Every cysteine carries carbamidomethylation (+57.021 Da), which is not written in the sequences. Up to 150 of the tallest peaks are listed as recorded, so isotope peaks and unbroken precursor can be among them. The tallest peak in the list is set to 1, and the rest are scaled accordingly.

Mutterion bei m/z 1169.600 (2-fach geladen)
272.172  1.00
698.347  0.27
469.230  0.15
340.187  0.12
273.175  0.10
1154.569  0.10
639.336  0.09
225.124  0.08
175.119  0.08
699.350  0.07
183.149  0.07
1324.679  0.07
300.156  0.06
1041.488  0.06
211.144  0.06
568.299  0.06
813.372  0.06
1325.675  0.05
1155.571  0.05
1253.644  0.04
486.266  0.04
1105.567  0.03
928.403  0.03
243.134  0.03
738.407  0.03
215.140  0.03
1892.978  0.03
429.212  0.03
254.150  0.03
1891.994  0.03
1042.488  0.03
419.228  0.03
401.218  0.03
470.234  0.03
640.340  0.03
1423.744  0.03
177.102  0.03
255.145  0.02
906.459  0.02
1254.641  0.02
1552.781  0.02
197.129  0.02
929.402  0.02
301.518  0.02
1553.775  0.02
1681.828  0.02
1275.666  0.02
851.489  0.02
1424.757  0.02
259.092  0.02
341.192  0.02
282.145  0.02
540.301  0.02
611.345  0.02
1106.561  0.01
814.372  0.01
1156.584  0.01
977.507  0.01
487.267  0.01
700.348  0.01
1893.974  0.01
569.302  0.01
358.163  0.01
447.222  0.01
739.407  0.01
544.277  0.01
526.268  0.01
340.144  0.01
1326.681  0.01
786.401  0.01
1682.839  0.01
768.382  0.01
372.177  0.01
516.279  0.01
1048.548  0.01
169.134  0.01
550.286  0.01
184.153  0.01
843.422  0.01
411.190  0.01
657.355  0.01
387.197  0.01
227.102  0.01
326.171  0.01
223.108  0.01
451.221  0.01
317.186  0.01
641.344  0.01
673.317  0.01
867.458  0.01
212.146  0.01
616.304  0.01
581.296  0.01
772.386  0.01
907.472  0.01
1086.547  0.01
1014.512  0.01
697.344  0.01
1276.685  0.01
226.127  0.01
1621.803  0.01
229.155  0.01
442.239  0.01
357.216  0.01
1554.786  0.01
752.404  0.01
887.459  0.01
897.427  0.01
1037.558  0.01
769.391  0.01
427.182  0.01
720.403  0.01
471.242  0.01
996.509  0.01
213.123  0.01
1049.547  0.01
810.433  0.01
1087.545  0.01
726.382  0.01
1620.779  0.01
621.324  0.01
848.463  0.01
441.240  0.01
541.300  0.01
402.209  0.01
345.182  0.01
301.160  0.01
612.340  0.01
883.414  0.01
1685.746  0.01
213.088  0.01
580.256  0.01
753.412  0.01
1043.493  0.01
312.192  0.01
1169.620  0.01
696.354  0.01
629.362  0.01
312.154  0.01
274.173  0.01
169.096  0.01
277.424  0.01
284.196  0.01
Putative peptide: ELGFPLEEVAVLLDDPDVDPR [almost certain, 99%]
PTMs: none
Bond coverage: 18 of 20
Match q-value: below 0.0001
Observed mass: 2337.185 Da
Peak identities: y2 = 272.172, y6 = 698.347, int. PLEE = 469.230, int. PLE = 340.187, y2 M+1 = 273.175, y10 = 1154.569, int. PLEEVA = 639.336, b2-H2O = 225.124, y1 = 175.119, y6 M+1 = 699.350, int. PL-CO = 183.149, y12 = 1324.679, b3 = 300.156, y9 = 1041.488, int. PL = 211.144, int. PLEEV = 568.299, y7 = 813.372, y12 M+1 = 1325.675, y10 M+1 = 1155.571, y11 = 1253.644, y4 = 486.266, y8 = 928.403, b2 = 243.134, a2 = 215.140, b4-H2O = 429.212, y9 M+1 = 1042.488, a4 = 419.228, int. PLEE M+1 = 470.234, int. PLEEVA M+1 = 640.340, y13 = 1423.744, y2-NH3 = 255.145, y11 M+1 = 1254.641, y14 = 1552.781, y8 M+1 = 929.402, y14 M+1 = 1553.775, y15 = 1681.828, y13 M+1 = 1424.757, int. EE = 259.092, int. PLE M+1 = 341.192, b3-H2O = 282.145, y7 M+1 = 814.372, y10 M+2 = 1156.584, y4 M+1 = 487.267, y6 M+2 = 700.348, int. PLEEV M+1 = 569.302, int. EEV = 358.163, b4 = 447.222, b5 = 544.277, b5-H2O = 526.268, y12 M+2 = 1326.681, b7 = 786.401, y15 M+1 = 1682.839, int. LEE = 372.177, a5 = 516.279, int. PL-CO M+1 = 184.153, b6 = 657.355, y3 = 387.197, int. PLEEVA M+2 = 641.344, int. PL M+1 = 212.146, b9 = 1014.512, b2-H2O M+1 = 226.127, y14 M+2 = 1554.786, b8-H2O = 897.427, int. DPDV = 427.182, int. PLEE M+2 = 471.242, b9-H2O = 996.509, b3 M+1 = 301.160, int. DP = 213.088, y9 M+2 = 1043.493, a6 = 629.362, int. PDV = 312.154, int. AVL = 284.196

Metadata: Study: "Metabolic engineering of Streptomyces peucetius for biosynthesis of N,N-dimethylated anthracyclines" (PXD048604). Sample from Streptomyces peucetius subsp. caesius. Digest: trypsin. Setup: Q Exactive HF, HCD.